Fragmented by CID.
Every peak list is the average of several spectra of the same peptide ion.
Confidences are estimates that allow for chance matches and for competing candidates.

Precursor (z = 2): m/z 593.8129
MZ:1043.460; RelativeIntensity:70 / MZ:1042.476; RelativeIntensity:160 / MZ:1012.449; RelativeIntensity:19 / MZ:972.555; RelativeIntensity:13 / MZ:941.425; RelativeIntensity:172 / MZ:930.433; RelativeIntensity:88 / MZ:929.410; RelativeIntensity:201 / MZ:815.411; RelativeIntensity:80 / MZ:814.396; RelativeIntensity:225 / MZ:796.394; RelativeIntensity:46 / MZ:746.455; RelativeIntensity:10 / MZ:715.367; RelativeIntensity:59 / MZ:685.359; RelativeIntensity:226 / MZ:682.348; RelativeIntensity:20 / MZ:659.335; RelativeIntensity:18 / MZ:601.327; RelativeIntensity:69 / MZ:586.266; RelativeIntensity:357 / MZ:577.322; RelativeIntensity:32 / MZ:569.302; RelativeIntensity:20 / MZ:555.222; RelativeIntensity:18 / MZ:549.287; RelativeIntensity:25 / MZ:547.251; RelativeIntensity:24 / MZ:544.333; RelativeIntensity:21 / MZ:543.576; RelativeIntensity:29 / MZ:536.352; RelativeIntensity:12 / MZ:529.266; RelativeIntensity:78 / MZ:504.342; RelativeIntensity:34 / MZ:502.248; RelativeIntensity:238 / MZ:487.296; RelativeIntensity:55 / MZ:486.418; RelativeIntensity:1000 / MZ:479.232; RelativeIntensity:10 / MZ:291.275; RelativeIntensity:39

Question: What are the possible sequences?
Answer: (itraq4)-LDEVGGPEAR
Confidence in the match: near certain
Also possible: none in contention

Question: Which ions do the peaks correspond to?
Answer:
m/z 529.266: y5
m/z 685.359: y7
m/z 814.396: y8
m/z 929.410: y9
m/z 502.248: b3
m/z 601.327: b4
m/z 715.367: b6
m/z 796.394: y8-H2O
m/z 815.411: y8+i

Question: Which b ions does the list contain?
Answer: b3, b4 and b6.

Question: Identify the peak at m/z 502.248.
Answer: You are looking at b3 at m/z 502.248, which corresponds to the first 3 residues (LDE), charge 1+.

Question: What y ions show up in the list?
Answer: y5, y7, y8 and y9.